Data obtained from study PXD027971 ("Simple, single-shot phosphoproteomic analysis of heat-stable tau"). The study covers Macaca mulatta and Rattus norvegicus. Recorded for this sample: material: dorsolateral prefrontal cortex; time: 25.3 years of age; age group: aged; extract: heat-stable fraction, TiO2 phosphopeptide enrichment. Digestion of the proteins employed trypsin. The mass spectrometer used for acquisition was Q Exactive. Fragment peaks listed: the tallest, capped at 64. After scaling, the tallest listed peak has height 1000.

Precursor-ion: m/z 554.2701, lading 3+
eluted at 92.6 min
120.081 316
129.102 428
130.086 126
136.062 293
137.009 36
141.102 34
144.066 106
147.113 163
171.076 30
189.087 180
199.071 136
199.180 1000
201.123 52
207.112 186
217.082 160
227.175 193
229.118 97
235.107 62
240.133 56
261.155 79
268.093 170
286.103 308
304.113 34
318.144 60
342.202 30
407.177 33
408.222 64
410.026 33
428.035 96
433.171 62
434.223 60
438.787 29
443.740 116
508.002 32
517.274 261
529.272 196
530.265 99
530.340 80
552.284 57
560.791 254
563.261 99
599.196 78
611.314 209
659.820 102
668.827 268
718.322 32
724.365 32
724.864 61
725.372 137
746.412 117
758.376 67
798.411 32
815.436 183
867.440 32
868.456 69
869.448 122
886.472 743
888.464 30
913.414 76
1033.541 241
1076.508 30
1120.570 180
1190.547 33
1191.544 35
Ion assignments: 147.113 (y1), 261.155 (y2), 530.340 (y4), 746.412 (y6), 913.414 (y7), 227.175 (b2), 342.202 (b3), 129.102 (y1-H2O), 130.086 (y1-NH3), 815.436 (y7-H3PO4), 408.222 (y7-H3PO4 2+), 886.472 (y8-H3PO4), 443.740 (y8-H3PO4 2+), 1033.541 (y9-H3PO4), 517.274 (y9-H3PO4 2+), 1120.570 (y10-H3PO4), 560.791 (y10-H3PO4 2+), 611.314 (y11-H3PO4 2+), 668.827 (y12-H3PO4 2+), 725.372 (y13-H3PO4 2+), 199.180 (a2), 171.076 (internal-TS-H2O), 189.087 (internal-TS), 199.071 (internal-DT-H2O), 201.123 (internal-LD-CO), 207.112 (internal-SF-CO), 217.082 (internal-DT), 229.118 (internal-LD), 235.107 (internal-SF), 286.103 (internal-DTS-H2O), 304.113 (internal-DTS), 120.081 (imm(F))
Possible sequences:
1) LLDTSFAS(ph)SERLNK [firm, 98%]
Modifications: phosphorylation on S8 | Formula: C68H114N19O27P | Calculated mass: 1659.7869 Da | Matched intensity: 74% | Backbone bonds with an ion: 7 of 13 | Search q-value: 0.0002 | Neutral mass: 1659.788 Da | Order not fixed by the main ion series: T4-A7, S9-E10, R11-L12